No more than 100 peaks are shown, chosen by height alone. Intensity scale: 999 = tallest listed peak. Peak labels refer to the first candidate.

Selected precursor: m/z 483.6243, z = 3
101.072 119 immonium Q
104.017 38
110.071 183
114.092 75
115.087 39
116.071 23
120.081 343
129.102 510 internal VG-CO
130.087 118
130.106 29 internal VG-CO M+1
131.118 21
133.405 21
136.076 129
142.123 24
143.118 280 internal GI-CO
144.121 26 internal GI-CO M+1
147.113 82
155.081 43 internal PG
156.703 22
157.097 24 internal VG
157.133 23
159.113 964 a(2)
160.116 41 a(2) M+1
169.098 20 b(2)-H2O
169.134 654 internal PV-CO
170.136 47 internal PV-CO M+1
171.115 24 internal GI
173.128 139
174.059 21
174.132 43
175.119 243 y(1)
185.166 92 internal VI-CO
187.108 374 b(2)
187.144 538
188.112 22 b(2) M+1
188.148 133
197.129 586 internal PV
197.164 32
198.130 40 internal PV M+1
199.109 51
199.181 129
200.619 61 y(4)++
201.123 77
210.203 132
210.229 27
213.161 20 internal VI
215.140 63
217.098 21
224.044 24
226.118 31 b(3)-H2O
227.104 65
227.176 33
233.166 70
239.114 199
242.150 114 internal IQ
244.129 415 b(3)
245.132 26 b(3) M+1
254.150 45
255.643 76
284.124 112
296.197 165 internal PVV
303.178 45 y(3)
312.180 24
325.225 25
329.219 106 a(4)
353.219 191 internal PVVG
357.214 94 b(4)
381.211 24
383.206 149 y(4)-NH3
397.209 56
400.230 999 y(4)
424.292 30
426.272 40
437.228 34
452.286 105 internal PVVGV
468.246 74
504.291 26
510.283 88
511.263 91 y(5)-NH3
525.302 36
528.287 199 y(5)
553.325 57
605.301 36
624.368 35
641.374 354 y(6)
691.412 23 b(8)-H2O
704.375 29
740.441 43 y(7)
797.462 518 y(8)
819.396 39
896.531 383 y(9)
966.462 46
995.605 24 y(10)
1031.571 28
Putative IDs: {"SVGIPVVGVIQPGAR": 0.99}
Chemical formula: C65H113N19O18
Calculated mass: 1447.8511 Da
Precursor error: -0.0 ppm
From protein: Glutamate racemase 1 (racE, P94556)
Position in protein: 88-102
Measured neutral mass: 1447.851 Da
Residues whose order the peaks leave open: S1-V2, G13-A14

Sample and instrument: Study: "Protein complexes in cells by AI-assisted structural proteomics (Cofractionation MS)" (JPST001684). Source species: Bacillus subtilis subsp. subtilis str. 168. Sample conditions: strain: 168. Enzyme: trypsin. Instrument of acquisition: Q Exactive.